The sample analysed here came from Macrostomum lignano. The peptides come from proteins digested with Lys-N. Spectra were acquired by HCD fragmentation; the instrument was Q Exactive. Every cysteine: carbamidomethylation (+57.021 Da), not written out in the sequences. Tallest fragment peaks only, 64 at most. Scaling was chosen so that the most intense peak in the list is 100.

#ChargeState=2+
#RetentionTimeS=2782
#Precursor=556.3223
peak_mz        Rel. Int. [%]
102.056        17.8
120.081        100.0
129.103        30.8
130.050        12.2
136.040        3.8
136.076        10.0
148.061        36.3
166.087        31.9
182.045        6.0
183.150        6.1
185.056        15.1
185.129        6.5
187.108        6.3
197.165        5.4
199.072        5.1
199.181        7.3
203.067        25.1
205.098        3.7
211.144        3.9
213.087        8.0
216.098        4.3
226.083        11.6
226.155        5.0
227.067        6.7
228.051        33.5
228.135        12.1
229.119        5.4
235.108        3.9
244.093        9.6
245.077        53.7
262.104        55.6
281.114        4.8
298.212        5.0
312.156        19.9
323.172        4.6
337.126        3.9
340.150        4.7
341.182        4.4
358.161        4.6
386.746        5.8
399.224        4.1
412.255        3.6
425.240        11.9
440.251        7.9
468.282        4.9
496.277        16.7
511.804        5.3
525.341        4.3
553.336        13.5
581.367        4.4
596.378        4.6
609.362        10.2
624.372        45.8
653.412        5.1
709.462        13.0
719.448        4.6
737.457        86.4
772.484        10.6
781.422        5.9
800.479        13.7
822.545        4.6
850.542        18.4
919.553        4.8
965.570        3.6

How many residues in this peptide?
Its length is 10 residues.

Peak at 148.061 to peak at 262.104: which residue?
The gap is 114.043, which matches asparagine (N), residue mass 114.043.

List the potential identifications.
1) KPDVLALINE, probability 99%

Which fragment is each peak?
102.056 (E immonium), 130.050 (y(1)-H2O), 148.061 (y(1)), 226.155 (b(2)), 244.093 (y(2)-H2O), 245.077 (y(2)-NH3), 262.104 (y(2)), 298.212 (int. LAL), 312.156 (int. PDV), 323.172 (b(3)-H2O), 341.182 (b(3)), 358.161 (y(3)-NH3), 399.224 (int. DVLA), 412.255 (a(4)), 425.240 (int. PDVL), 440.251 (b(4)), 496.277 (int. PDVLA), 525.341 (a(5)), 553.336 (b(5)), 596.378 (a(6)), 609.362 (int. PDVLAL), 624.372 (b(6)), 709.462 (a(7)), 719.448 (b(7)-H2O), 737.457 (b(7)), 822.545 (a(8)), 850.542 (b(8))

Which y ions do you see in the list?
y1 and y2.

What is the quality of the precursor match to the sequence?
We calculate m/z 556.3215, so the error is +1.4 ppm.